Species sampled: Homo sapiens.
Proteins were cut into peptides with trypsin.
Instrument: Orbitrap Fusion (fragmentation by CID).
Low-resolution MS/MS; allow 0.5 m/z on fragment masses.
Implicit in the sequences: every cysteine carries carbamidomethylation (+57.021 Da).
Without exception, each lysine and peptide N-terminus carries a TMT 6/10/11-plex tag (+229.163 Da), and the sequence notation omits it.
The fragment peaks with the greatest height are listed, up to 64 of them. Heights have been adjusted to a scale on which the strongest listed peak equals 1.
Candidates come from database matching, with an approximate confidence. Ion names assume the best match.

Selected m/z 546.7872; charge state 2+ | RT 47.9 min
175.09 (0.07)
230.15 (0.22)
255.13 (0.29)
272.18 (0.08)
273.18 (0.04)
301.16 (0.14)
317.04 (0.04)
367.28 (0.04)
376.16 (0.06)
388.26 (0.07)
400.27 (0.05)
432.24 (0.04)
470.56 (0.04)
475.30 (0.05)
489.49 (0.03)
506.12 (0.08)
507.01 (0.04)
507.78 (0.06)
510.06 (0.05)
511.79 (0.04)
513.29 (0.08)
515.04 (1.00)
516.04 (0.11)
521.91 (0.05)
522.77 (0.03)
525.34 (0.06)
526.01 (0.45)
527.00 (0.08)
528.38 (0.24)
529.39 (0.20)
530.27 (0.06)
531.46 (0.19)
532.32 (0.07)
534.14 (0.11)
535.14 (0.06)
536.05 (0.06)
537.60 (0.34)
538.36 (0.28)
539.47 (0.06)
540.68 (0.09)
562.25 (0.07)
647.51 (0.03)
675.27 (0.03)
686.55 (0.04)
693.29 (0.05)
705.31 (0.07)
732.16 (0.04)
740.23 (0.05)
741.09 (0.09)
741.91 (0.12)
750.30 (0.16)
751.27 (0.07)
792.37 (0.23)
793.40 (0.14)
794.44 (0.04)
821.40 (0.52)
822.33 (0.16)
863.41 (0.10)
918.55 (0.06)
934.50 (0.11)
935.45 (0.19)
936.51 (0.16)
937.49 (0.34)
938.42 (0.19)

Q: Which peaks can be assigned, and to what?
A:
ion	m/z
y1	175.09
y2	272.18
y4	400.27
y5	531.46
y7	705.31
y8	792.37
b1	301.16
b2	388.26
b3	475.30
b4	562.25
b5	693.29
b6	750.30
b7	821.40
b8	918.55
y2-NH3	255.13
y5-H2O	513.29
b5-H2O	675.27
parent-H2O^2+	537.60
y5 isotope	532.32
b6 isotope	751.27
y8 isotope	793.40
b7 isotope	822.33

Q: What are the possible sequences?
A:
  ASSSMGAPR (0.99)

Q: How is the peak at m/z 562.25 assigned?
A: m/z 562.25, ion b4, the first 4 residues (ASSS), charge 1+.

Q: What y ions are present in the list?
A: y1, y2, y4, y5, y7 and y8.

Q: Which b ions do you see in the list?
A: b1, b2, b3, b4, b5, b6, b7 and b8.

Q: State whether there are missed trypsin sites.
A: It has none.